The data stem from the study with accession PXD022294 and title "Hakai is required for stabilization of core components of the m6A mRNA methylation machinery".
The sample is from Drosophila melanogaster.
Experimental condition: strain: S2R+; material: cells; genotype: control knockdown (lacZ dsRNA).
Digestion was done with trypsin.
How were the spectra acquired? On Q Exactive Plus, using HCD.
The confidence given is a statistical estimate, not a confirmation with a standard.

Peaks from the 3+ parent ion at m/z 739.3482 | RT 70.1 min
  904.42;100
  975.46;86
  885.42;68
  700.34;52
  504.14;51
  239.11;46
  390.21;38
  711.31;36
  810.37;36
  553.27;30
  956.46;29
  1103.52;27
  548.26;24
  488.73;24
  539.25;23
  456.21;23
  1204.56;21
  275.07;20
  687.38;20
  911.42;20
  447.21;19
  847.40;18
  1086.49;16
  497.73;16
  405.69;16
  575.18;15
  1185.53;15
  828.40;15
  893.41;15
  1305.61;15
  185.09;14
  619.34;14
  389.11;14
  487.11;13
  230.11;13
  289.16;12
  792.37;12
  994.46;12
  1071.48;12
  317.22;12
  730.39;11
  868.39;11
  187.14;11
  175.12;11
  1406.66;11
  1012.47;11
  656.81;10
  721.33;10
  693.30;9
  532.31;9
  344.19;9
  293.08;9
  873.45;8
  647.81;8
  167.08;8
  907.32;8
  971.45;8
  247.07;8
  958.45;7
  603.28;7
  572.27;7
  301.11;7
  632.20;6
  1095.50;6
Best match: HTPSSSNVTTTQAGC[Nethylmaleimide]SSQGIK
Reliability: 99%
Chemical formula: C89H146N28O36S; Calculated mass: 2215.0175 Da; Share of listed intensity explained: 54%; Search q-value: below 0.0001; Organism: Drosophila melanogaster; Order not fixed by the main ion series: H1-T2, P3-N7, S17-Q18, G19-K21
Marked peaks: 167.08 is int PS-18, 185.09 is int PS, 230.11 is int TQ, 239.11 is b2, 317.22 is y3, 405.69 is b8(2+), 447.21 is b9-18(2+), 456.21 is b9(2+), 497.73 is b10-18(2+), 532.31 is y5, 548.26 is b11-18(2+), 572.27 is int PSSSNV, 619.34 is y6, 647.81 is b13-18(2+), 656.81 is b13(2+), 693.30 is b7-18, 711.31 is b7, 792.37 is b8-18, 810.37 is b8, 847.40 is y7, 893.41 is b9-18, 904.42 is y8, 911.42 is b9, 975.46 is y9, 994.46 is b10-18, 1012.47 is b10, 1086.49 is y10-17, 1095.50 is b11-18, 1103.52 is y10, 1204.56 is y11, 1305.61 is y12, 1406.66 is y13